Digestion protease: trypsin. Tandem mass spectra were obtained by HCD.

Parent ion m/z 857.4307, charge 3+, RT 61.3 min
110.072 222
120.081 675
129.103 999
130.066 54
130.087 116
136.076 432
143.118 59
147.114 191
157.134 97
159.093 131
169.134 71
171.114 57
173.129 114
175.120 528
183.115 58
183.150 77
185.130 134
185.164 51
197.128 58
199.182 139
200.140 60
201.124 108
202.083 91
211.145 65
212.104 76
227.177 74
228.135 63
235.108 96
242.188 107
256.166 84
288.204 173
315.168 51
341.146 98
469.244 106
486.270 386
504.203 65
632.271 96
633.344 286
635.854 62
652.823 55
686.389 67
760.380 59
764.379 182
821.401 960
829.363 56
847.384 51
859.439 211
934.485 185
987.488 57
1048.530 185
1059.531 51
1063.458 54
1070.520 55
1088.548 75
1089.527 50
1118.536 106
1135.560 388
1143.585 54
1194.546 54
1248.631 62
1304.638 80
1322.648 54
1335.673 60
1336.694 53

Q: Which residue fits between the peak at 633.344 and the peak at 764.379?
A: The observed gap, 131.035, agrees with the residue mass of methionine (M), 131.040.

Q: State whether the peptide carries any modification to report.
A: No modification to report.

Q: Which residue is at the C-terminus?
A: Arginine, i.e. R.

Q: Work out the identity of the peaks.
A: y1 +R (175.120) | y4 +PVD (486.270) | y5 +F (633.344) | y6 +M (764.379) | y7 +G (821.401) | y8 +L (934.485) | y9 +N (1048.530) | y10 +S (1135.560) | y12 +SI (1335.673) | b2 +LK (242.188) | b9 (987.488) | b10 +T (1088.548) | b12 +FS (1322.648) | y4-NH3 (469.244) | y10-NH3 (1118.536) | b10-H2O (1070.520) | b12-H2O (1304.638) | b12-H2O++ (652.823) | int. LG-CO (143.118) | int. PV-CO (169.134) | int. LG (171.114) | int. SI-CO (173.129) | int. SI-H2O (183.115) | int. PV (197.128) | int. NL-CO (200.140) | int. SI (201.124) | int. SN (202.083) | int. PN (212.104) | int. NL (228.135) | int. FS (235.108) | int. ISN (315.168) | int. PNE (341.146) | int. PNEYQ (632.271) | imm(F) (120.081) | imm(Y) (136.076)

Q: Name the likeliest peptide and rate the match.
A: LKPNEYQGGTFSISNLGMFPVDR (99%)

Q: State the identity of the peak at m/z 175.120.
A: The ion y1 accounts for m/z 175.120: the last residue (R), charge 1+.